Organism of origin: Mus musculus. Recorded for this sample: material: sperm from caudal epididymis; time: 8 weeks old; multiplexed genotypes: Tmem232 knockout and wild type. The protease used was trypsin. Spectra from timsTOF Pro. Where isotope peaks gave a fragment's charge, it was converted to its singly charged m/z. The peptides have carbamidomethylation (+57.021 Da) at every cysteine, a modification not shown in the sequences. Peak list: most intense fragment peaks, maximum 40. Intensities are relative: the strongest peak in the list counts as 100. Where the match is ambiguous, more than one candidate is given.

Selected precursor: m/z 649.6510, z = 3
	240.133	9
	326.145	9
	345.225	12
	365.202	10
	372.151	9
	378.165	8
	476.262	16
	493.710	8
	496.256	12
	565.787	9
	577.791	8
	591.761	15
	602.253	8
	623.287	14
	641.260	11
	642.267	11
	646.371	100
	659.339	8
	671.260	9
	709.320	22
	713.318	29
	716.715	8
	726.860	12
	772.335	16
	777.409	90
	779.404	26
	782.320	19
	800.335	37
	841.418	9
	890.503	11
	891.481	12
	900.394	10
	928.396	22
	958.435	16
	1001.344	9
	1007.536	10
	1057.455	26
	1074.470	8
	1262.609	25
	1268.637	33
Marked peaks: 345.23: y3 +AVR, 476.26: y4 +M, 646.37: y6 +GL, 777.41: y7 +M, 890.50: y8 +L, 800.34: b7, 493.71: b8^2 +W, 1057.46: b9 +A, 565.79: y10-NH3^2, 623.29: b6-NH3, 782.32: b7-H2O, 326.15: int(HST)
Call: SQVHSTCWALMGLMAVR (fairly confident, 90%)
Monoisotopic mass: 1945.9325 Da
Mass error: -0.7 ppm
Backbone bonds with an ion: 7 of 16
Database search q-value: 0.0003
Protein match: Lanosterol synthase (Lss, Q8BLN5)
Taxon: Mus musculus